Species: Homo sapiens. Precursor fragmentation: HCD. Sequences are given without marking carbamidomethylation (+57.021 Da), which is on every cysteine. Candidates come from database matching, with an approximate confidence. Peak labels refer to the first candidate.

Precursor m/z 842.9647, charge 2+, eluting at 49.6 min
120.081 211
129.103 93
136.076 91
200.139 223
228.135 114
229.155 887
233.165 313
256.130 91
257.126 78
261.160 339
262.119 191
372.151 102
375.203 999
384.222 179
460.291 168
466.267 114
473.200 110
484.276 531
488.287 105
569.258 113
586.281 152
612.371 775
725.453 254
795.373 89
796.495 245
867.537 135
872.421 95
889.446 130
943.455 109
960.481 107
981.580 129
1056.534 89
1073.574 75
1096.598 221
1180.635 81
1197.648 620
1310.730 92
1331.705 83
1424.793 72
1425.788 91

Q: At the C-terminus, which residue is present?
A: L/I = leucine or isoleucine.

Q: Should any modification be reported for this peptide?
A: None.

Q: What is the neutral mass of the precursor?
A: M = (m/z − 1.00728) × 2 = 1683.915 Da.

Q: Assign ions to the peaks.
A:
| m/z | ion |
|---|---|
| 375.203 | b3 |
| 229.155 | y2 |
| 612.371 | y6 |
| 1197.648 | y12 |
| 484.276 | y5 |
| 261.160 | b2 |
| 233.165 | a2 |
| 725.453 | y7 |
| 796.495 | y8 |
| 200.139 | internal NI-CO |
| 1096.598 | y11 |
| 120.081 | Imm-F |
| 262.119 | internal FN |
| 384.222 | internal KPGT |
| 460.291 | a4 |
| 867.537 | y9 |
| 889.446 | b8 |
| 981.580 | y10 |
| 228.135 | internal NI |
| 466.267 | y5-H2O |
| 943.455 | b9-NH3 |
| 960.481 | b9 |
| 488.287 | b4 |
| 372.151 | internal DNAA |
| 872.421 | b8-NH3 |
| 1310.730 | y13 |
| 256.130 | internal PGT |
| 1056.534 | b10-NH3 |
| 1180.635 | y12-NH3 |
| 257.126 | internal NAA |
| 1073.574 | b10 |

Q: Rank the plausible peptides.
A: IFNITDNAAIKPGTPL, 99%

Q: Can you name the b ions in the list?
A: b2, b3, b4, b8, b9 and b10.